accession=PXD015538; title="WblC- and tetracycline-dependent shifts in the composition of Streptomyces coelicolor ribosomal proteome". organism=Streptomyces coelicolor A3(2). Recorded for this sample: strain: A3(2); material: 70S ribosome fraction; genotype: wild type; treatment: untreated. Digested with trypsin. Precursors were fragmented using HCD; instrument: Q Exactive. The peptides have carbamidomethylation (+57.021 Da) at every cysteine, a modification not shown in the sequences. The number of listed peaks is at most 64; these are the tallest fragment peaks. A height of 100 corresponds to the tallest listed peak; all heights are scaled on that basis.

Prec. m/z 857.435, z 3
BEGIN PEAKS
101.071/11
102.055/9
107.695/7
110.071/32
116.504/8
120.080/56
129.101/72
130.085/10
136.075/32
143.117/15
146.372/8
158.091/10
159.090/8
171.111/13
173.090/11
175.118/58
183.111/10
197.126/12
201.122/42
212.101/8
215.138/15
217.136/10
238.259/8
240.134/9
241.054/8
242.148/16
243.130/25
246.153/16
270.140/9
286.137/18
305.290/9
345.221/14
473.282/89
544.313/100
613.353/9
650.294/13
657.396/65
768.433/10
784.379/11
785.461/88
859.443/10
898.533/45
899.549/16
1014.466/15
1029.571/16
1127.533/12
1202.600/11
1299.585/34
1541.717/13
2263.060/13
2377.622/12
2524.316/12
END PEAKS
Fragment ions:
y1 +R 175.118
y2 +A 246.153
y3 +V 345.221
y5 +GA 473.282
y6 +A 544.313
y7 +I 657.396
y8 +Q 785.461
y9 +I 898.533
y10 +M 1029.571
b6 784.379
b8 +TE 1014.466
b9 +L 1127.533
b11 +GD 1299.585
b11++ 650.294
b13 +IE 1541.717
y1-NH3 158.091
y8-NH3 768.433
int LG-CO 143.117
int LG 171.111
int EL-CO 215.138
int IQ 242.148
int EL 243.130
int LGD 286.137
imm Q 101.071
imm E 102.055
imm H 110.071
imm F 120.080
imm W 159.090
Best candidate: VVWHFDTELGDIEMIQIAGAVAR
Probability correct: 99%
Other contenders: none close
Formula: C116H180N30O34S
Theoretical neutral mass: 2569.2999 Da
Matched intensity: 70%
Cleavages seen: 13 of 22
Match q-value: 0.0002
Protein match: Phosphatidylserine decarboxylase proenzyme (psd, Q9ZBK6)
Location: 141-163
Precursor neutral mass: 2569.283 Da